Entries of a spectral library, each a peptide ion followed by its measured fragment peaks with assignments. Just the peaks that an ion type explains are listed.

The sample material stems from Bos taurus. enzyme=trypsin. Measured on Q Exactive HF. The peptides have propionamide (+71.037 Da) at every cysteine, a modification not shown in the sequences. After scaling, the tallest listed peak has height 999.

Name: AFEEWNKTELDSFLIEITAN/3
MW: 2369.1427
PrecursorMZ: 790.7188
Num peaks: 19
187.072 504 y2-NH3
191.118 999 a2
204.097 924 y2
219.113 760 b2
305.146 427 y3
348.156 269 b3
477.195 269 b4
663.273 284 b5
682.306 240 b11++
716.816 714 b12-H2O++
725.829 681 b12++
799.360 335 b13++
1006.474 259 b8
1135.500 611 b9
1248.604 277 b10
1363.637 313 b11
1432.637 401 b12-H2O
1450.659 296 b12
1597.723 286 b13
Estimated probability: 99%